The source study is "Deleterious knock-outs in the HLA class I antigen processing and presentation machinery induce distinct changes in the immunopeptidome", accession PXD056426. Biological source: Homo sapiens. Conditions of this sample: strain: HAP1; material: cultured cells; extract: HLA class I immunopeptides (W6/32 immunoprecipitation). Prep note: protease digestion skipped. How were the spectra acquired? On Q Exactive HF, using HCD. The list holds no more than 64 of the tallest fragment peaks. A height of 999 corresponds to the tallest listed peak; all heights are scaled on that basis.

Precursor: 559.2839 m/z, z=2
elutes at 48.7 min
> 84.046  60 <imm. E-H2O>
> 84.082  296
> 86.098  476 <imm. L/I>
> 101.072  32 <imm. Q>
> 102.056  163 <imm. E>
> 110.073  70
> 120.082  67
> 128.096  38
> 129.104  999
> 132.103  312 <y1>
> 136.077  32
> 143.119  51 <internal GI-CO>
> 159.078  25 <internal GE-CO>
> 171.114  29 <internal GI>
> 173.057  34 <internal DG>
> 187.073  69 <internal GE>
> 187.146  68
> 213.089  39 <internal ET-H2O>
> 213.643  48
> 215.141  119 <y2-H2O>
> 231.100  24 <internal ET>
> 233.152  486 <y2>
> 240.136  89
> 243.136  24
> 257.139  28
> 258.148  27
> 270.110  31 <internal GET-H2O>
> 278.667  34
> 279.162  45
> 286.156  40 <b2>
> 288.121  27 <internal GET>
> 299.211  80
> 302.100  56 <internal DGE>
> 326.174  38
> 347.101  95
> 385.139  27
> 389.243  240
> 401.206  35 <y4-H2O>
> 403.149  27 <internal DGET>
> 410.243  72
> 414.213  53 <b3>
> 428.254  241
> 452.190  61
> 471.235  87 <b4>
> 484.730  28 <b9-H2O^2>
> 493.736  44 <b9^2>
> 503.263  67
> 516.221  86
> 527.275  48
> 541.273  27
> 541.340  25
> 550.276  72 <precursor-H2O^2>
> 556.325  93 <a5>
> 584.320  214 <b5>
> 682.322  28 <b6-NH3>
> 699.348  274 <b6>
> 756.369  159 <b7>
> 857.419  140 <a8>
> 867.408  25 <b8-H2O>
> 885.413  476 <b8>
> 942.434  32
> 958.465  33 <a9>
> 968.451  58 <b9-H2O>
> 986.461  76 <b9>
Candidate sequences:
  REQGIDGETL: 99%
Modified residues: none
Formula: C45H76N14O19
Calculated monoisotopic mass: 1116.5411 Da
Precursor error: +10.8 ppm
Cleavages seen: 8 of 9
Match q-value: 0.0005
Source protein: Sterile alpha motif domain-containing protein 11 (SAMD11, Q96NU1)
Residues: 566-575
Species: Homo sapiens
Residues whose order the peaks leave open: R1-E2